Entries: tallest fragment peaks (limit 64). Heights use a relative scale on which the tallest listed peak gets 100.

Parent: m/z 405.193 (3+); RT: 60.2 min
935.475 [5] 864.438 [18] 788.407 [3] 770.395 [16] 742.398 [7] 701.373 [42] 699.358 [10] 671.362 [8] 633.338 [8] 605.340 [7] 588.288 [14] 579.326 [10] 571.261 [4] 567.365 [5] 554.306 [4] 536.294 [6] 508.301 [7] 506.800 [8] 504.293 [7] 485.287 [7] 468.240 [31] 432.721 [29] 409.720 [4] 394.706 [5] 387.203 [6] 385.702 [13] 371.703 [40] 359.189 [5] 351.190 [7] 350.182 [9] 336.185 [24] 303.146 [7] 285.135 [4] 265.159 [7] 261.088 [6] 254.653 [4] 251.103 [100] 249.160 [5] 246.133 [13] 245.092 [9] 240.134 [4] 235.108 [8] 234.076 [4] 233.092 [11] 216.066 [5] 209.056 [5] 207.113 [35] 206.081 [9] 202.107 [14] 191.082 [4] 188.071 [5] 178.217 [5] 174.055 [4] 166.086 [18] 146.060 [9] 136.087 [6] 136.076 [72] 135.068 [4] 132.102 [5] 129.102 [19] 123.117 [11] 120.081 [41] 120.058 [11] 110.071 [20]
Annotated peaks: 166.09 is y(1), 303.15 is y(2), 588.29 is y(4), 701.37 is y(5), 351.19 is y(5)²⁺, 864.44 is y(6), 432.72 is y(6)²⁺, 935.48 is y(7), 468.24 is y(7)²⁺, 285.14 is y(2)-H2O, 571.26 is y(4)-NH3, 261.09 is b(2)-H2O, 251.10 is a(2), 207.11 is int YA-CO, 235.11 is int YA, 504.29 is int AYLR, 536.29 is int LREH, 110.07 is H immonium, 120.08 is F immonium, 136.08 is Y immonium
Assignment: DYAYLREHF (secure)
PTMs: none
Chemical formula: C57H76N14O16
Explained intensity: 56%
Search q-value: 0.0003
Protein: E3 ubiquitin-protein ligase ZNF598 (ZNF598, Q86UK7)
Protein positions: 227-235
Observed mass: 1212.557 Da
Order not shown by the fragments: D1-Y2, R6-E7

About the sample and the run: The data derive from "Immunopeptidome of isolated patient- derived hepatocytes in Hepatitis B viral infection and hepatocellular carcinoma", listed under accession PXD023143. Taxonomy: Homo sapiens. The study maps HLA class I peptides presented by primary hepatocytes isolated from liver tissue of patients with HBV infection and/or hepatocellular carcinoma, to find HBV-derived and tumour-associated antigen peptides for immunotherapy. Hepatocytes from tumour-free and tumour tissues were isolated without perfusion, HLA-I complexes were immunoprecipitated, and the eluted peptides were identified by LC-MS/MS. Sample details: extract: HLA-I bound peptides (immunoprecipitation). Note that the peptides were measured with no protease digestion. Fragmentation by HCD; spectra measured on Orbitrap Fusion Lumos.